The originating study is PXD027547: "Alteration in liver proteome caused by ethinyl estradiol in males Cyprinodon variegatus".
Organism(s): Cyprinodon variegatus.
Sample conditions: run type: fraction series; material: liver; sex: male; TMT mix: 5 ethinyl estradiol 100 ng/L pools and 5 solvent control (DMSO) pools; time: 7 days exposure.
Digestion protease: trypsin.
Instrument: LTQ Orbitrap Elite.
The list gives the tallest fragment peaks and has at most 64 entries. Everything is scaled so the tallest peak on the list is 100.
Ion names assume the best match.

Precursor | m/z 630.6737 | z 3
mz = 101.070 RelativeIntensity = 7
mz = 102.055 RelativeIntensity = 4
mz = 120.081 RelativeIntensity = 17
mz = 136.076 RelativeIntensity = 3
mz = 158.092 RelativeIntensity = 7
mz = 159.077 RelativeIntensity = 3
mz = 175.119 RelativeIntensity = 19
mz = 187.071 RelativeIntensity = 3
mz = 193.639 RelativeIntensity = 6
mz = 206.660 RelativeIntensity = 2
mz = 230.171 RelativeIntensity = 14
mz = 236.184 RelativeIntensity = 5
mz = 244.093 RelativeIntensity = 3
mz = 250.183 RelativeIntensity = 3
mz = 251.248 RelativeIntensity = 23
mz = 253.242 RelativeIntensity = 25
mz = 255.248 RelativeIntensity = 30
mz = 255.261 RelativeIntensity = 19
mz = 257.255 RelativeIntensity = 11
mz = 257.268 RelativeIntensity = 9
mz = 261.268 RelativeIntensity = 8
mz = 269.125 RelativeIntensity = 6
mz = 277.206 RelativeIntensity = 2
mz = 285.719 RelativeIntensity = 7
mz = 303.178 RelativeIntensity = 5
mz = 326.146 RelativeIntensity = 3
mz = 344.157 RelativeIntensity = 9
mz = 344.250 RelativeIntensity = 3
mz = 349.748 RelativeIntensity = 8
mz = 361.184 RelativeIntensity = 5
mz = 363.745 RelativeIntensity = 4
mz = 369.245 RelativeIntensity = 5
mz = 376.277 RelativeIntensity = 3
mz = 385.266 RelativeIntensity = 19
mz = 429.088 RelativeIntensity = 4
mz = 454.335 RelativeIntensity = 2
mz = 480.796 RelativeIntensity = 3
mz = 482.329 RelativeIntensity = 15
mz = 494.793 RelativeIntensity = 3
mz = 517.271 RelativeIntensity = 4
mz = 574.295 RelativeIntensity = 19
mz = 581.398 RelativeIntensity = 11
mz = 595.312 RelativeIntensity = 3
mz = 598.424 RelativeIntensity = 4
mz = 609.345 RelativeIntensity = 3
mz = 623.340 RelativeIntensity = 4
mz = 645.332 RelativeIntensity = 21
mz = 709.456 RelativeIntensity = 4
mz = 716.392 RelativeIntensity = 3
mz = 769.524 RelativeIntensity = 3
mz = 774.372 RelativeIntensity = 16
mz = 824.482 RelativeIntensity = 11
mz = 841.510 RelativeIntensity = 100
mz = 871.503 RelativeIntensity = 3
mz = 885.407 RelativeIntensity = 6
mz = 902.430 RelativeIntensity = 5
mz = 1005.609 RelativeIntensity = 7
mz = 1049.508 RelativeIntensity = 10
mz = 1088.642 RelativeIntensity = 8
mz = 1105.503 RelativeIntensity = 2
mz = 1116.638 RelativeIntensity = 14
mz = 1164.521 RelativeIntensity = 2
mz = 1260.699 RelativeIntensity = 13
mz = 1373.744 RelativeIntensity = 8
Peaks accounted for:
ion	m/z
y1 +R	175.119
y3 +GE	361.184
y5 +GV	517.271
y6 +G	574.295
y7 +A	645.332
y8 +E	774.372
y9 +Q	902.430
y10 +F	1049.508
y11 +D	1164.521
b1^2+ +[+229.1629]-R	193.639
b2^2+ +L	250.183
b3 +V	598.424
b4^2+ +Q	363.745
b5 +D	841.510
b6^2+ +F	494.793
b7 +Q	1116.638
b8^2+ +E	623.340
b10 +AG	1373.744
y1-NH3	158.092
y3-NH3	344.157
y9-NH3	885.407
b2-NH3	482.329
b3-NH3	581.398
b4-NH3	709.456
b5-NH3	824.482
a7	1088.642
internal GE-CO	159.077
internal GE	187.071
internal QD	244.093
imm Q	101.070
imm E	102.055
imm F	120.081
cleaved tag	230.171
Interpretation: [+229.1629]-RLVQDFQEAGGVGER
Posterior probability: 99%
Other contenders: none close
Molecular formula: C78[13C]4H133N24[15N]O26
Monoisotopic mass: 1888.9958 Da
Precursor mass error: +1.8 ppm
Matched intensity: 60%
Cleavages seen: 12 of 14
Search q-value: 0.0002
Measured neutral mass: 1888.999 Da